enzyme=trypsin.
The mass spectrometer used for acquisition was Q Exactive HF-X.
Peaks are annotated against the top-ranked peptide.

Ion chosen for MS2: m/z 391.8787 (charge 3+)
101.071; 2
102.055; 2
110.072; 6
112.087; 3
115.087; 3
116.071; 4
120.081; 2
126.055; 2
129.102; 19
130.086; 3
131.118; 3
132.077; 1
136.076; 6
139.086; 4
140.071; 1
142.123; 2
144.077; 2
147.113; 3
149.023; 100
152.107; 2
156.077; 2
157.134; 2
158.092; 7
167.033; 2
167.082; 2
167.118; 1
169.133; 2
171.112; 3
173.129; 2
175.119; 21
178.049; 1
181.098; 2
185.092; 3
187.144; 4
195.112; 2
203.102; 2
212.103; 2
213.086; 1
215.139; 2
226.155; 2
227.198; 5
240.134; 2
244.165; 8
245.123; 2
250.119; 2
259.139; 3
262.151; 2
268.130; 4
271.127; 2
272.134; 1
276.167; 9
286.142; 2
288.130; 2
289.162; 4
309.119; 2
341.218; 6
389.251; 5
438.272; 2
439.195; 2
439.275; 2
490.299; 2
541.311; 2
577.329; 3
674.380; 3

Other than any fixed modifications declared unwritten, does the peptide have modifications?
The answer is no.

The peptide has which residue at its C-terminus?
R (arginine).

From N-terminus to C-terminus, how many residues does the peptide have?
The peptide is 10 residues long.

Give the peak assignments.
175.12: y1 | 276.17: y2 | 389.25: y3 | 490.30: y4 | 577.33: y5 | 674.38: y6 | 158.09: y1-NH3 | 259.14: y2-NH3 | 101.07: imm(Q) | 102.06: imm(E) | 112.09: imm(R-NH3)

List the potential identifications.
NQEKPSTLTR
Estimated confidence: secure
Other contenders: none

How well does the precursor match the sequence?
Theory gives m/z 391.8789; the error is then -0.6 ppm.